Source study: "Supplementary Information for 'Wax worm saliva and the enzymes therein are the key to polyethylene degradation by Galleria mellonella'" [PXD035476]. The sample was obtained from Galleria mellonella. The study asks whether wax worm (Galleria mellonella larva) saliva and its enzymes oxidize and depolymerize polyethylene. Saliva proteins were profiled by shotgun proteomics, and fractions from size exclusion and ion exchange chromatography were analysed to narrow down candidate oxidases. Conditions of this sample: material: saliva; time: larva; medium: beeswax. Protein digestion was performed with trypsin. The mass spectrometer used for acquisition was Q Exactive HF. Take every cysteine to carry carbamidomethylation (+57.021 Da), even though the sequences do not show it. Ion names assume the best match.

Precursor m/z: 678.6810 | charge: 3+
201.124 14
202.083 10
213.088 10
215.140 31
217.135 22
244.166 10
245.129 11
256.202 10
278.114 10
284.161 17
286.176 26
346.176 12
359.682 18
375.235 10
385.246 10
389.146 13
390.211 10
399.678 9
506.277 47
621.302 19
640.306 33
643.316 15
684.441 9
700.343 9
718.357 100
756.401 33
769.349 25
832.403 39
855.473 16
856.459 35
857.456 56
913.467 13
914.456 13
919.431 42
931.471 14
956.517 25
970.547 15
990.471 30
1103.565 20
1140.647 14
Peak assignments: 375.235 is y3, 506.277 is y4, 621.302 is y5, 718.357 is y6, 359.682 is y6^2+, 919.431 is y8, 990.471 is y9, 1103.565 is y10, 215.140 is b2, 832.403 is b8, 931.471 is b9, 245.129 is y4-NH3^2+, 284.161 is b3-H2O, 700.343 is b7-NH3, 913.467 is b9-H2O, 914.456 is b9-NH3, 201.124 is internal-SL, 202.083 is internal-NS, 213.088 is internal-PD
Potential peptides:
  LTSLTNSDVLASNPDMSIR, confident
PTMs: none; Formula: C84H144N24O32S; Calculated monoisotopic mass: 2033.0099 Da; Precursor error: +5.5 ppm; Share of listed intensity explained: 53%; Bonds covered: 9 of 18; Source protein: Heat shock protein 83 (LOC113513388, A0ABM3MGJ1); Observed mass: 2033.021 Da